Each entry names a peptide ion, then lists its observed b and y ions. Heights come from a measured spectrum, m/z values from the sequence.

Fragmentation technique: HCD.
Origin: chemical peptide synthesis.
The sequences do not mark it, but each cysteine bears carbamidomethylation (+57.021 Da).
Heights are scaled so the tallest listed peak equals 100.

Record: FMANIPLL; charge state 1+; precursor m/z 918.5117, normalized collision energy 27
245.186 6 y2
279.116 32 b2
342.239 100 y3
350.153 18 b3
455.323 12 y4
464.196 93 b4
577.280 94 b5
674.333 10 b6
787.417 6 b7

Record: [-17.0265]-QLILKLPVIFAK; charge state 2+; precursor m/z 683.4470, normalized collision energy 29
147.113 29 y1
218.150 46 y2
225.123 1 b2
338.207 42 b3
365.218 42 y3
395.265 3 b7(2+)
444.799 4 b8(2+)
451.292 18 b4
458.305 13 y8(2+)
478.302 15 y4
501.342 7 b9(2+)
514.847 19 y9(2+)
571.389 10 y10(2+)
574.876 4 b10(2+)
577.371 2 y5
579.386 8 b5
674.424 100 y6
692.471 52 b6
787.508 71 y7
789.523 2 b7
888.592 25 b8
915.603 44 y8
1001.676 37 b9
1028.687 15 y9
1148.744 12 b10
1219.781 8 b11

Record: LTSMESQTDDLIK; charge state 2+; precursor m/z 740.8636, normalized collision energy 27
147.113 18 y1
215.139 40 b2
260.197 9 y2
302.171 11 b3
373.281 7 y3
433.212 5 b4
488.308 10 y4
524.761 4 y9(2+)
562.254 10 b5
590.282 8 y10(2+)
603.335 12 y5
633.798 14 y11(2+)
649.286 3 b6
684.322 11 y12(2+)
704.383 32 y6
777.345 3 b7
832.441 19 y7
878.392 1 b8
919.473 100 y8
1048.516 69 y9
1108.446 3 b10
1179.556 29 y10
1221.530 3 b11
1266.588 74 y11
1334.614 2 b12
1367.636 8 y12